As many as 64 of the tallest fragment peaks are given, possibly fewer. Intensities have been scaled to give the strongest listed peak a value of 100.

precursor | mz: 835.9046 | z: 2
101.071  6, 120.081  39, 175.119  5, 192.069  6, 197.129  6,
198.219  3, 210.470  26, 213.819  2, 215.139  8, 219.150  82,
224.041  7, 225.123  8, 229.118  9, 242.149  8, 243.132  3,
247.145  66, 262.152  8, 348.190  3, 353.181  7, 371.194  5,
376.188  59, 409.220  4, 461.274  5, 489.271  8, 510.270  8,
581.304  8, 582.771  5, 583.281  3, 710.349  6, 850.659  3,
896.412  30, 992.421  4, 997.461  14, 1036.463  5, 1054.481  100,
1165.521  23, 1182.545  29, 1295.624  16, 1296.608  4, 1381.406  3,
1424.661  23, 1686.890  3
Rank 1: FVELQGTGEEATFSR (near certain)
Molecular formula: C73H111N19O26
Theoretical neutral mass: 1669.7948 Da
Mass error: -0.1 ppm
Explained intensity: 89%
Cleavages seen: 12 of 14
Species: Bacillus subtilis
Neutral mass: 1669.795 Da
Order taken from the database: F1-V2, G8-E9
Fragment assignments:
mz,ion
101.071,Imm-Q
120.081,Imm-F
175.119,y1
215.139,internal EL-CO
219.150,a2
225.123,internal EL-H2O
229.118,internal VE
242.149,internal LQ
243.132,internal EL
247.145,b2
262.152,y2
348.190,a3
353.181,internal ELQ-H2O
371.194,internal ELQ
376.188,b3
409.220,y3
461.274,a4
489.271,b4
510.270,y4
581.304,y5
582.771,y11-H2O++
710.349,y6
896.412,y8
997.461,y9
1036.463,y10-H2O
1054.481,y10
1165.521,y11-NH3
1182.545,y11
1295.624,y12
1424.661,y13

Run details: The sample was taken from Bacillus subtilis subsp. subtilis str. 168. The sample was digested using trypsin. Spectra from Q Exactive.